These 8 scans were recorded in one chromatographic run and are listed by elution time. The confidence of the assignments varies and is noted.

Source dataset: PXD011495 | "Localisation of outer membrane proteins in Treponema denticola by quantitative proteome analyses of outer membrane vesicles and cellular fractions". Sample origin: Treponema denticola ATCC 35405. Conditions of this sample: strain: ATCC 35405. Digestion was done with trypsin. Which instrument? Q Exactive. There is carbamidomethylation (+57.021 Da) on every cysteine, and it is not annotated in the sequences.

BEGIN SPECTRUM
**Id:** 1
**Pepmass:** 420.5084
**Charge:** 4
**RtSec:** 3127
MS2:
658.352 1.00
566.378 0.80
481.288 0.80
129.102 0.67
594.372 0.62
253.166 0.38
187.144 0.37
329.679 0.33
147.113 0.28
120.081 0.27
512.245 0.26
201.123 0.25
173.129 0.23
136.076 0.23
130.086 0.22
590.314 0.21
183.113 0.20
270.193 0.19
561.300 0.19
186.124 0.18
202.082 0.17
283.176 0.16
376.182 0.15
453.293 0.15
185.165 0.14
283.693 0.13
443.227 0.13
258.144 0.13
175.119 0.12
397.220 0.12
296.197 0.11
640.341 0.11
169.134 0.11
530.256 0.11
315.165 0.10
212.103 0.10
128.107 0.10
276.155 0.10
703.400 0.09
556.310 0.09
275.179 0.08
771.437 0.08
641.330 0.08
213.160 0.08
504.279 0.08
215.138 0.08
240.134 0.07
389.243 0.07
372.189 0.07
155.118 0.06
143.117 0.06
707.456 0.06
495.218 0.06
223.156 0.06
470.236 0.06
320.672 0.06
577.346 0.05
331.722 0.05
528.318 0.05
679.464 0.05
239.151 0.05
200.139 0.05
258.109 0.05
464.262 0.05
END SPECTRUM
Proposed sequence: IRPNLIVTIPGKNDK as its M+1 isotope (prob. 99%)
Calculated mass: 1676.9937 Da | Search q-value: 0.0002 | Order not shown by the fragments: I1-R2, P3-N4, V7-T8, N13-D14
Marked peaks: 129.102 -> y1-H2O, 130.086 -> y1-NH3, 147.113 -> y1, 173.129 -> int VT-CO, 175.119 -> b3-H2O++, 183.113 -> int VT-H2O, 185.165 -> int IV-CO, 186.124 -> int GK, 187.144 -> int TI-CO, 201.123 -> int VT, 212.103 -> int PN, 213.160 -> int IV, 215.138 -> int TI, 253.166 -> b2-NH3, 270.193 -> b2, 283.176 -> int PGK, 320.672 -> y6-H2O++, 329.679 -> y6++, 376.182 -> y3, 397.220 -> int PGKN, 453.293 -> a4, 464.262 -> b4-NH3, 481.288 -> b4, 504.279 -> y4, 512.245 -> int PGKND, 561.300 -> y5, 566.378 -> a5, 577.346 -> b5-NH3, 594.372 -> b5, 640.341 -> y6-H2O, 641.330 -> y6-NH3, 658.352 -> y6, 679.464 -> a6, 707.456 -> b6, 771.437 -> y7

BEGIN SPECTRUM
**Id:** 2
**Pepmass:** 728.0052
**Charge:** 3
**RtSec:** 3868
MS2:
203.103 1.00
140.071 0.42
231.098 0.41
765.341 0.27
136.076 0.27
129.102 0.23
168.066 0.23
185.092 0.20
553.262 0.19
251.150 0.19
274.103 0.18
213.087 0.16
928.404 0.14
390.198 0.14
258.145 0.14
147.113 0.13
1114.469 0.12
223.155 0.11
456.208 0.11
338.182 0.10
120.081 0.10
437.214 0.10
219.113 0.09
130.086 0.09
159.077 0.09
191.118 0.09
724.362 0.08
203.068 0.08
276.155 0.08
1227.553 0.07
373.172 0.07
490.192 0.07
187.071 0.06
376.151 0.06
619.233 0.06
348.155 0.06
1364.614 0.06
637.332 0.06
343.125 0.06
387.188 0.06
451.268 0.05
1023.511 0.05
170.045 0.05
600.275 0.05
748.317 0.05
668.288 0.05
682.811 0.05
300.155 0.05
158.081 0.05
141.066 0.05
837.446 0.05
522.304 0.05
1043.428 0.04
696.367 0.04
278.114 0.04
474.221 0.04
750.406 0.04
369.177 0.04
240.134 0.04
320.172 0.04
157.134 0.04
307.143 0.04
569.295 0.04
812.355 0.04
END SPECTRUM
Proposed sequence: TESDALSIHLADYPDYNEK as its M+1 isotope (prob. 99%)
Calculated mass: 2179.9910 Da | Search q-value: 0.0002 | Order not shown by the fragments: T1-E2, S3-I8
Marked peaks: 129.102 -> y1-H2O, 130.086 -> y1-NH3, 136.076 -> imm Y, 147.113 -> y1, 159.077 -> int DA-CO, 187.071 -> int DA, 203.068 -> int SD, 203.103 -> a2, 213.087 -> b2-H2O, 223.155 -> int IH-CO, 231.098 -> b2, 251.150 -> int IH, 258.145 -> y2-H2O, 274.103 -> int SDA, 276.155 -> y2, 278.114 -> int YN, 300.155 -> int DAL, 320.172 -> int SIH-H2O, 338.182 -> int SIH, 373.172 -> y3-NH3, 376.151 -> int DYP, 387.188 -> int SDAL, 390.198 -> y3, 437.214 -> int HLAD, 451.268 -> int LSIH, 490.192 -> int PDYN, 553.262 -> y4, 619.233 -> int PDYNE, 668.288 -> y5, 682.811 -> y11++, 748.317 -> y6-NH3, 765.341 -> y6, 928.404 -> y7, 1043.428 -> y8, 1114.469 -> y9, 1227.553 -> y10, 1364.614 -> y11

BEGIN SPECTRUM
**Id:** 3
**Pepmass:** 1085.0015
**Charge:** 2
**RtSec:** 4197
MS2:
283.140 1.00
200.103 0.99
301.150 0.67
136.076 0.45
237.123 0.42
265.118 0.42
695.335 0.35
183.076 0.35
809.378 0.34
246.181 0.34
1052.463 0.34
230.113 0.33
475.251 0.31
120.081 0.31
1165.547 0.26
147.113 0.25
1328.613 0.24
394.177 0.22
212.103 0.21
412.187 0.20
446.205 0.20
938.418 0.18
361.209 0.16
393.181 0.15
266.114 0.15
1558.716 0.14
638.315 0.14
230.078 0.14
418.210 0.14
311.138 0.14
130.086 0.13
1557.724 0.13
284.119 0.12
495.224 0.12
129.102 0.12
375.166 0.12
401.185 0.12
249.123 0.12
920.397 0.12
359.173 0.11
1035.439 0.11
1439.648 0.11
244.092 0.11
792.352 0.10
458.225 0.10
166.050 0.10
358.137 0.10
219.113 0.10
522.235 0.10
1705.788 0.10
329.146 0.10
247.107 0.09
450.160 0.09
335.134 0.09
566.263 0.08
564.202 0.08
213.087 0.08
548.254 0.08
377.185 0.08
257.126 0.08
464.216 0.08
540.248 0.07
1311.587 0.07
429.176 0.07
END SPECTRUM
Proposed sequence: AQTYFTQYLNENGYNDVK as its M+1 isotope (prob. 99%)
Calculated mass: 2166.9858 Da | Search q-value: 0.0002 | Order not shown by the fragments: A1-Q2, T6-Q7
Marked peaks: 120.081 -> imm F, 129.102 -> y1-H2O, 130.086 -> y1-NH3, 136.076 -> imm Y, 147.113 -> y1, 183.076 -> b2-NH3, 200.103 -> b2, 212.103 -> int QT-H2O, 230.078 -> int ND, 230.113 -> int QT, 237.123 -> int TY-CO, 244.092 -> int NE, 246.181 -> y2, 247.107 -> int TY-H2O, 249.123 -> int FT, 265.118 -> int TY, 283.140 -> b3-H2O, 301.150 -> b3, 311.138 -> int YF, 329.146 -> int NDV, 335.134 -> int NGY, 358.137 -> int NEN, 359.173 -> int FTQ-H2O, 361.209 -> y3, 377.185 -> int FTQ, 394.177 -> int TYF-H2O, 412.187 -> int TYF, 446.205 -> b4-H2O, 450.160 -> int GYND, 458.225 -> y4-NH3, 464.216 -> b4, 475.251 -> y4, 540.248 -> int QTYF, 638.315 -> y5, 695.335 -> y6, 792.352 -> y7-NH3, 809.378 -> y7, 938.418 -> y8, 1035.439 -> y9-NH3, 1052.463 -> y9, 1165.547 -> y10, 1311.587 -> y11-NH3, 1328.613 -> y11, 1439.648 -> y12-NH3, 1557.724 -> y13, 1558.716 -> y13 iso1

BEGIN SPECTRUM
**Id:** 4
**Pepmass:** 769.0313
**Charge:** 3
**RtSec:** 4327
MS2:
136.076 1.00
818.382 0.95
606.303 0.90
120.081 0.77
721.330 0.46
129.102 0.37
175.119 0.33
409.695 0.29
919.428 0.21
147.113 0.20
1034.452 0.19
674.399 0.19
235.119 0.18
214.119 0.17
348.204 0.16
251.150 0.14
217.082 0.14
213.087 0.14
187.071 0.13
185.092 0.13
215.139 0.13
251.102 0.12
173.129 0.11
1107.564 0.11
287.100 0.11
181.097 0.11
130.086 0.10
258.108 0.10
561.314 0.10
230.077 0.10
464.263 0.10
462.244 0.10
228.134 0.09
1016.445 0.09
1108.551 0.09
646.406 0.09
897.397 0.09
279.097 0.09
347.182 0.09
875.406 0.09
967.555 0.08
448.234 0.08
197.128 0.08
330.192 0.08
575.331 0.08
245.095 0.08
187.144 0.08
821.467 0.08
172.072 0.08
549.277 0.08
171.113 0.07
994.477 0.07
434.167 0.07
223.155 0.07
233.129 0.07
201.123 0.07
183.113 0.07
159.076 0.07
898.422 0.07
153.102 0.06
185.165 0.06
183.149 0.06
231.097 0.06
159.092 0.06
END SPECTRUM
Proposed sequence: LPHLNVFGNDYDTPDGTCIR as its M+1 isotope (prob. 98%)
Calculated mass: 2303.0641 Da | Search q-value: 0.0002 | Order not shown by the fragments: L1-H3, L4-N5, G8-D10, C18-I19
Marked peaks: 120.081 -> imm F, 136.076 -> imm Y, 159.076 -> int GT, 172.072 -> int GN, 175.119 -> y1, 183.149 -> a2, 185.092 -> int PD-CO, 213.087 -> int PD, 214.119 -> int NV, 217.082 -> int DT, 223.155 -> int HL-CO, 228.134 -> int LN, 230.077 -> int ND, 235.119 -> int PH, 251.102 -> int DY-CO, 251.150 -> int HL, 279.097 -> int DY, 287.100 -> int GND, 330.192 -> b3-H2O, 348.204 -> b3, 409.695 -> y7++, 434.167 -> int FGND, 448.234 -> y3, 462.244 -> int PHLN, 464.263 -> int HLNV, 549.277 -> y4, 561.314 -> int PHLNV, 575.331 -> b5, 606.303 -> y5, 646.406 -> a6, 674.399 -> b6, 721.330 -> y6, 818.382 -> y7, 821.467 -> b7, 919.428 -> y8, 1016.445 -> y9-H2O, 1034.452 -> y9, 1107.564 -> b10

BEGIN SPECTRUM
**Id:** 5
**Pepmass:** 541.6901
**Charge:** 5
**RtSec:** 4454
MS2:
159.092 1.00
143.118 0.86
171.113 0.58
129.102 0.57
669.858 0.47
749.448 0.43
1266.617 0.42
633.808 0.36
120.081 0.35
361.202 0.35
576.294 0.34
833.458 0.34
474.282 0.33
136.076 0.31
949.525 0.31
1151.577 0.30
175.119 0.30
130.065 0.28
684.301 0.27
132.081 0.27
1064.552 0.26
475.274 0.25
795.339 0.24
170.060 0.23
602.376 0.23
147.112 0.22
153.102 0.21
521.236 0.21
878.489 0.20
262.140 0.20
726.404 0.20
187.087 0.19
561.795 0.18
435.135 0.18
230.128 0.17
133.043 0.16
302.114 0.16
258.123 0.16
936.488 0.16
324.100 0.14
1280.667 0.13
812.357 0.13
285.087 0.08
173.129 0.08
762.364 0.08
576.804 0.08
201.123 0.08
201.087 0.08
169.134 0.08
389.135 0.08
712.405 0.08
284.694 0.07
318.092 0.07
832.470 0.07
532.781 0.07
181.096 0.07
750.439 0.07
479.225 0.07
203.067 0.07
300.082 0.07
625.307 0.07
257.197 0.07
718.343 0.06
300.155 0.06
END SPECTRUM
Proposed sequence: KKEPISIAYHGNIVDLLQYCVDK as its M+1 isotope (prob. 90%)
Calculated mass: 2702.4102 Da | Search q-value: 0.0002 | Order not shown by the fragments: E3-N12, V14-D15, C20-V21
Marked peaks: 129.102 -> b2++, 133.043 -> imm C(cam), 136.076 -> imm Y, 147.112 -> y1, 257.197 -> b2, 262.140 -> y2, 521.236 -> y4, 669.858 -> b12++, 684.301 -> y5, 726.404 -> b13++, 795.339 -> y6-NH3, 812.357 -> y6, 833.458 -> b15++

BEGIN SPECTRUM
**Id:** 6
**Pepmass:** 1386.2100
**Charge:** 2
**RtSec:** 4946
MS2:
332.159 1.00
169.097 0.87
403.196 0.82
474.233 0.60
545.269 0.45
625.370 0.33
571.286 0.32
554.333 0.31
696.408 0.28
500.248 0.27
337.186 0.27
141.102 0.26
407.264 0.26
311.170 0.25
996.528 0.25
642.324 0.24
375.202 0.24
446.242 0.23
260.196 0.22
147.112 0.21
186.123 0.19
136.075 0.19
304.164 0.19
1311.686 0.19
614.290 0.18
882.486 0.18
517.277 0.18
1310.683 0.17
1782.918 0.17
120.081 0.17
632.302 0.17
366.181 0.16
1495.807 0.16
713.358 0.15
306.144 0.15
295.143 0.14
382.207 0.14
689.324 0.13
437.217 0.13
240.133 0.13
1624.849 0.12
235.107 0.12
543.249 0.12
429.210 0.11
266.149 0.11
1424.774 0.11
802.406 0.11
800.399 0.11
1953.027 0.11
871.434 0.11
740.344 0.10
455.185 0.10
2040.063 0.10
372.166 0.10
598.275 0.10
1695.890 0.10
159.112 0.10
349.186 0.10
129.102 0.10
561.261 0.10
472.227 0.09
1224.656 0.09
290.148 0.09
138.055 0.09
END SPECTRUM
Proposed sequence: SVPAYAAASGLSAEALSN(deam)INWAAFFIK as its M+1 isotope (prob. 85%)
Calculated mass: 2769.4014 Da | Order not shown by the fragments: S1-A8, G10-L11, N18-I19
Marked peaks: 120.081 -> imm F, 129.102 -> y1-H2O, 136.075 -> imm Y, 147.112 -> y1, 159.112 -> a2, 169.097 -> b2-H2O, 235.107 -> int AY, 260.196 -> y2, 266.149 -> b3-H2O, 306.144 -> int AYA, 337.186 -> b4-H2O, 366.181 -> int AFF, 372.166 -> int NWA, 407.264 -> y3, 500.248 -> b5-H2O, 554.333 -> y4, 571.286 -> b6-H2O, 625.370 -> y5, 642.324 -> b7-H2O, 696.408 -> y6, 713.358 -> b8-H2O, 800.399 -> b9-H2O, 882.486 -> y7, 996.528 -> y8, 1224.656 -> y10, 1311.686 -> y11, 1424.774 -> y12, 1495.807 -> y13, 1624.849 -> y14, 1695.890 -> y15, 1782.918 -> y16, 1953.027 -> y18, 2040.063 -> y19

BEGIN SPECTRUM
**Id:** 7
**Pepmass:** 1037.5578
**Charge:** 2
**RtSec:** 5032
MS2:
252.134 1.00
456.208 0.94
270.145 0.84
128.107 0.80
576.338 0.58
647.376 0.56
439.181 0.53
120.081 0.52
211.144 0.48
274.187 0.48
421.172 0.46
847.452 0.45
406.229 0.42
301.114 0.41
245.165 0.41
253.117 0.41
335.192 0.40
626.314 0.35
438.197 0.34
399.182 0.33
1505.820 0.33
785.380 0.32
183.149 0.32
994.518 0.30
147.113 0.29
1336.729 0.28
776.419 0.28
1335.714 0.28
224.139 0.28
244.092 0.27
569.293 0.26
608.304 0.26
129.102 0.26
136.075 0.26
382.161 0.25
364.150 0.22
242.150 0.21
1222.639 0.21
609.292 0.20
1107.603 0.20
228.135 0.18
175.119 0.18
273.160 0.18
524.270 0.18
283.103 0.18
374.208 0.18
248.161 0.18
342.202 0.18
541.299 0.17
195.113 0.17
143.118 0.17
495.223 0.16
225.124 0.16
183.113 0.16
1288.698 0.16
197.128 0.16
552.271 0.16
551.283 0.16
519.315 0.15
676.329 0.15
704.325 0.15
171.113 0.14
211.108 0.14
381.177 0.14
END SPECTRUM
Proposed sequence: unknown

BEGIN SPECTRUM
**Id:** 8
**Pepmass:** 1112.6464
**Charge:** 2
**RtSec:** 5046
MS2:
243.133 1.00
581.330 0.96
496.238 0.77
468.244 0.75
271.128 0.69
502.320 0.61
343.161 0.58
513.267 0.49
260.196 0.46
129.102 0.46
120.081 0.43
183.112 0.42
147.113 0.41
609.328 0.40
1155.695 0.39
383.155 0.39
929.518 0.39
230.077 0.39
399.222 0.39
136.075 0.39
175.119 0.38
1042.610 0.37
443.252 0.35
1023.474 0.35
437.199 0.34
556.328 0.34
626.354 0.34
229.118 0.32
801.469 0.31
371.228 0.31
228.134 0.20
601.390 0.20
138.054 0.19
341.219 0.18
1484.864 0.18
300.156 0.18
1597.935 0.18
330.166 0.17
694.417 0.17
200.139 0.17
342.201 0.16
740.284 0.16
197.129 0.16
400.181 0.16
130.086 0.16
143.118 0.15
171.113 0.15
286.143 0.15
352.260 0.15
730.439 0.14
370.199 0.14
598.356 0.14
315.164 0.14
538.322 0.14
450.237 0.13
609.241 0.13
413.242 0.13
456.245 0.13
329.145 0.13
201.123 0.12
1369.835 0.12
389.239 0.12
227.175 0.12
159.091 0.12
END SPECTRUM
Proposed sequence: LGLDNLLDTILLQAEVLELK as its M+1 isotope (prob. 99%)
Calculated mass: 2222.2774 Da | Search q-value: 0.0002 | Order not shown by the fragments: L1-G2, L3-D4, T9-I10
Marked peaks: 129.102 -> y1-H2O, 130.086 -> y1-NH3, 143.118 -> a2, 147.113 -> y1, 171.113 -> b2, 260.196 -> y2, 300.156 -> int AEV, 329.145 -> int QAE, 330.166 -> int LDT, 341.219 -> int NLL, 342.201 -> int LLD, 343.161 -> int LDN, 371.228 -> y3-H2O, 389.239 -> y3, 399.222 -> b4, 400.181 -> int GLDN, 413.242 -> int AEVL, 443.252 -> int LLDT, 456.245 -> int LDNL, 496.238 -> b5-NH3, 502.320 -> y4, 513.267 -> b5, 598.356 -> a6, 601.390 -> y5, 609.328 -> b6-NH3, 626.354 -> b6, 730.439 -> y6, 801.469 -> y7, 929.518 -> y8, 1042.610 -> y9, 1155.695 -> y10, 1369.835 -> y12, 1484.864 -> y13, 1597.935 -> y14